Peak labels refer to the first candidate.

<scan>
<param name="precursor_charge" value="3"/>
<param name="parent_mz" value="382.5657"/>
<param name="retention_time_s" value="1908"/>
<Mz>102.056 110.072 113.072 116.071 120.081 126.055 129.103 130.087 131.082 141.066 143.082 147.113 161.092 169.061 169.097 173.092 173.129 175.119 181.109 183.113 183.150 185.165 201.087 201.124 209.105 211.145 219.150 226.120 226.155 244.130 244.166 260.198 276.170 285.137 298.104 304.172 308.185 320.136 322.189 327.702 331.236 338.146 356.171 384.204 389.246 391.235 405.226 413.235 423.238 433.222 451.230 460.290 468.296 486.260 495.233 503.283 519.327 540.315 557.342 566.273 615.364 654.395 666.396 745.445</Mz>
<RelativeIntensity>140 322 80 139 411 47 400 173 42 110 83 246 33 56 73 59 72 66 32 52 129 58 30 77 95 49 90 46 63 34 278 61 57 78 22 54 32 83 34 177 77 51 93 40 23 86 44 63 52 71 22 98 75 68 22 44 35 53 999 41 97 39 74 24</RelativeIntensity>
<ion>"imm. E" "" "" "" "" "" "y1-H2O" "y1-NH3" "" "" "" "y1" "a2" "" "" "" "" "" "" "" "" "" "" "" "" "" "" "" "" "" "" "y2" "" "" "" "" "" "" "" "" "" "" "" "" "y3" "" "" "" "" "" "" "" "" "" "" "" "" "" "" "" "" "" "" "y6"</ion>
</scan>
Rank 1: STVILDKEIK (highly likely, 90%)
Modifications: none
Formula: C51H92N12O17
Precursor mass error: +4.3 ppm
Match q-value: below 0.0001
Observed mass: 1144.675 Da
Order not fixed by the main ion series: S1-I4, L5-K7

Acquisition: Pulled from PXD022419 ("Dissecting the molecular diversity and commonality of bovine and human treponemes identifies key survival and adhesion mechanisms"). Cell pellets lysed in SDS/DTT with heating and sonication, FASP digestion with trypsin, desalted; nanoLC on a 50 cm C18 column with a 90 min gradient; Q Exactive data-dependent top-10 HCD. Sample conditions: material: cell pellet. enzyme=trypsin. Instrument: Q Exactive.